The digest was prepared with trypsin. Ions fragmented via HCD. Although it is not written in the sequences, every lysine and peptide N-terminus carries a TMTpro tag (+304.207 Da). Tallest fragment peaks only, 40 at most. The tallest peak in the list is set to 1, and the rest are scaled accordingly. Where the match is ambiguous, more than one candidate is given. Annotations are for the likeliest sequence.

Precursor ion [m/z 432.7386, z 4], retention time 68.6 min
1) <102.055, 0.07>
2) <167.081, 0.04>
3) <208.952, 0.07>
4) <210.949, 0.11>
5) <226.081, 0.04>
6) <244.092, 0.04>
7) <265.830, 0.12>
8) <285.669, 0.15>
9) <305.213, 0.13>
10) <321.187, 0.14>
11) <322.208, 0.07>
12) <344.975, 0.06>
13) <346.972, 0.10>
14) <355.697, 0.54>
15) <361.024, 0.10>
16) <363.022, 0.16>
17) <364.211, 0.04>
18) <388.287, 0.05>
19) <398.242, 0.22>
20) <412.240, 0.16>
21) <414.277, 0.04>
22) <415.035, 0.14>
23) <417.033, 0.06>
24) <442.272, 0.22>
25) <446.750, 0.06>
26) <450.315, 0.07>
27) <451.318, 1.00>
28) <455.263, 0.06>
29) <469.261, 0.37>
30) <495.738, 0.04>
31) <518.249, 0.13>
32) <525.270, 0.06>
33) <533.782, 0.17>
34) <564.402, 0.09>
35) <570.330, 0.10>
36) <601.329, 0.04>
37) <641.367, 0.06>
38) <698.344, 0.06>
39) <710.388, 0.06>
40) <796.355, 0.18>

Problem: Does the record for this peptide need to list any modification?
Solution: Yes, the following: phosphorylation on S4.

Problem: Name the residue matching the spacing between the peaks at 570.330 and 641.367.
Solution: A residue mass of 71.037, that of alanine (A), matches the observed gap of 71.037.

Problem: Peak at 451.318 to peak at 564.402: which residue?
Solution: Gap 113.084: leucine or isoleucine (L/I), residue mass 113.084.

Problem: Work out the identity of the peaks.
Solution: 451.318 = y1 +K, 564.402 = y2 +L, 442.272 = b1 +H, 570.330 = b2 +Q, 285.669 = b2²⁺, 641.367 = b3 +A, 321.187 = b3²⁺, 518.249 = b6²⁺ +S[+79.9663]IN, 710.388 = b4-H3PO4, 355.697 = b4-H3PO4²⁺, 412.240 = b5-H3PO4²⁺, 469.261 = b6-H3PO4²⁺, 533.782 = b7-H3PO4²⁺, 414.277 = a1, 226.081 = NE-H2O internal, 244.092 = NE internal, 102.055 = imm E, 305.213 = tag ion

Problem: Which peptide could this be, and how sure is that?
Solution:
#1 HQAS[+79.9663]INELK: high, 99%

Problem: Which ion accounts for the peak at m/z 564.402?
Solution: Peak at m/z 564.402, assigned y2: the last 2 residues (LK), charge 1+.

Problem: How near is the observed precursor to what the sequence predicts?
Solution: Calculated m/z 432.7389 implies an error of -0.7 ppm.